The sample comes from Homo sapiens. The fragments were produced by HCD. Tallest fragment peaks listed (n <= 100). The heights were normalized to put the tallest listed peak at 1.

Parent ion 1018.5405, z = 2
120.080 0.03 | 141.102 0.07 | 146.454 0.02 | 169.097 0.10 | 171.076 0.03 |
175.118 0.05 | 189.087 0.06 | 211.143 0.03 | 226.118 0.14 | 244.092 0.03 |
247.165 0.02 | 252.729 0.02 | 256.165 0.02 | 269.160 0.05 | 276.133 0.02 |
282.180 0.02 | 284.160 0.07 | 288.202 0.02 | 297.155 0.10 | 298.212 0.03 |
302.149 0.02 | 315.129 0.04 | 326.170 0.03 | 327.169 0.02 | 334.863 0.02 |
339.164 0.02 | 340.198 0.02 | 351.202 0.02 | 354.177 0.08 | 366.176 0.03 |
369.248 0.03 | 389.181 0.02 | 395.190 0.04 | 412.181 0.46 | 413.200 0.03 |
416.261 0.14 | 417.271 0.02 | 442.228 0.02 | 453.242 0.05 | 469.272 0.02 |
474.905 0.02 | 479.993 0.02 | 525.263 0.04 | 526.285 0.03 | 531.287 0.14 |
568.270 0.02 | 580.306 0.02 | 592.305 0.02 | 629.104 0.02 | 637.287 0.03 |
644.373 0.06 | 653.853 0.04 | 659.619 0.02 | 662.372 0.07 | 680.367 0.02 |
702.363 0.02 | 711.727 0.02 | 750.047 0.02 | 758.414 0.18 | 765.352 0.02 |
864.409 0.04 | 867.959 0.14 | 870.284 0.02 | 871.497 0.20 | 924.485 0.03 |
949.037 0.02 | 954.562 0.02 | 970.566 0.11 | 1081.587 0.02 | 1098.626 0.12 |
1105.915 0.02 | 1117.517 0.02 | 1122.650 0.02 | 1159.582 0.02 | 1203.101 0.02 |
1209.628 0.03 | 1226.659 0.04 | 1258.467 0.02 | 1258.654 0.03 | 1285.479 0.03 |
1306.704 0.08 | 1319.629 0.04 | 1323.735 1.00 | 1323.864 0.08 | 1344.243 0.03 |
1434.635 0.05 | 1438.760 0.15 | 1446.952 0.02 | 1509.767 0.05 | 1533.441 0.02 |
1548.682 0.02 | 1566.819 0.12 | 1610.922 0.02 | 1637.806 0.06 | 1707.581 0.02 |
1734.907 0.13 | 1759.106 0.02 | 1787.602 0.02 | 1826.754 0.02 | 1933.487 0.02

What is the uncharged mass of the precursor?
Result 2035.066 Da; calc: (m/z − 1.00728) × 2.

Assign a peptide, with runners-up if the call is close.
#1 TSLPAGADPQQVINIDQIR: confident, 99%

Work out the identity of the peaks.
141.102  internal-PA-CO
169.097  internal-PA
171.076  b2-H2O
175.118  y1
189.087  b2
211.143  internal-LP
226.118  internal-PQ
244.092  internal-DQ
282.180  internal-LPA
284.160  b3-H2O
288.202  y2
297.155  internal-PAGA
315.129  internal-AGAD
354.177  internal-PQQ
412.181  internal-ADPQ
416.261  y3
453.242  internal-PQQV
531.287  y4
580.306  b7-H2O
644.373  y5
653.853  y11-NH3++
662.372  y11++
680.367  internal-PQQVIN
758.414  y6
867.959  y16++
871.497  y7
970.566  y8
1098.626  y9
1306.704  y11-NH3
1323.735  y11
1438.760  y12
1566.819  y14
1734.907  y16

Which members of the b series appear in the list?
b2.

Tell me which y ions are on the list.
y1, y2, y3, y4, y5, y6, y7, y8, y9, y11, y12, y14 and y16.